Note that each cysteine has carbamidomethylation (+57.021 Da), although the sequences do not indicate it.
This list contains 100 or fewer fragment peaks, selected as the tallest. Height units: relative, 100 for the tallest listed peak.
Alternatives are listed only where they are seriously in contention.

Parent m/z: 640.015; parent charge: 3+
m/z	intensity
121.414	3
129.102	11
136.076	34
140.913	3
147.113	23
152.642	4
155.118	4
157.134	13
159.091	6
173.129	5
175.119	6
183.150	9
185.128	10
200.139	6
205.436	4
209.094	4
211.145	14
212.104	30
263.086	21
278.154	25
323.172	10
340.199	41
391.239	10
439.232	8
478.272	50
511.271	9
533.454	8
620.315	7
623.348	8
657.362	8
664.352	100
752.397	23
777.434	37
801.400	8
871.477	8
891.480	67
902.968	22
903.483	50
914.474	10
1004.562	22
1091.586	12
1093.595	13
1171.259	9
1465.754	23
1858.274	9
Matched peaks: 147.113 is y1 +K; 278.154 is y2 +M; 391.239 is y3 +I; 478.272 is y4 +S; 664.352 is y5 +W; 777.434 is y6 +L; 891.480 is y7 +N; 1004.562 is y8 +L; 1091.586 is y9 +S; 1465.754 is y12 +PNY; 902.968 is y15²⁺ +PNK; 211.145 is b2 +IP; 914.474 is b8; 129.102 is y1-H2O; 183.150 is a2; 212.104 is int PN; 340.199 is int PNK; 136.076 is imm(Y); 159.091 is imm(W)
Top candidate: IPNKPNYSLNLWSIMK (99%)
Modified residues: none | Molecular formula: C89H140N22O23S | Theoretical neutral mass: 1917.0182 Da | Taxon: Homo sapiens | Order taken from the database: N3-K4, P5-Y7

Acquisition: Source species: Homo sapiens. Protease used: trypsin. Frag. method: HCD.